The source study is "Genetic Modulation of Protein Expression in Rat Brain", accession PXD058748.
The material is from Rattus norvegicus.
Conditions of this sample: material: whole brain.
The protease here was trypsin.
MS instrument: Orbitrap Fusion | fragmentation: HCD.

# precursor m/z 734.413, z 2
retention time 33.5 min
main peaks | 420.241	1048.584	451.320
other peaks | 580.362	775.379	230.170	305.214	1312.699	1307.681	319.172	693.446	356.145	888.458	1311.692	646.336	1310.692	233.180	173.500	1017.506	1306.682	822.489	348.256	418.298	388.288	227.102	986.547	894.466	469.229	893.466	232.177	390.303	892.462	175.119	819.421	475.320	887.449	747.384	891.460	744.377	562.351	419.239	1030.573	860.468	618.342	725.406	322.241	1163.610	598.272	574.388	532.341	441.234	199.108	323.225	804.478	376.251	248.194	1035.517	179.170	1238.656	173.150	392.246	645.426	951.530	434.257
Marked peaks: 420.241 (b1); 1048.584 (y6); 451.320 (y1); 580.362 (y2); 775.379 (b4); 305.214 (tag ion); 693.446 (y3); 356.145 (int PEE); 888.458 (b5); 646.336 (b3); 1017.506 (b6); 822.489 (y4); 227.102 (int PE); 469.229 (int PEEI); 747.384 (a4); 562.351 (y2-H2O); 1030.573 (y6-H2O); 860.468 (a5); 618.342 (a3); 725.406 (parent-H2O²⁺); 598.272 (int PEEIE); 199.108 (int PE-CO); 804.478 (y4-H2O); 392.246 (a1); 951.530 (y5)
Ranked matches:
1) [+304.2071]-DPEEIEK[+304.2071] (confidence 85%)
2) [+304.2071]-DPEELEK[+304.2071] (confidence 15%)
Mass alone cannot separate the I and L versions.
Molecular formula: C52[13C]14H108N10[15N]4O22; Calculated mass: 1466.8114 Da; Measured neutral mass: 1466.811 Da; Residues whose order the peaks leave open: none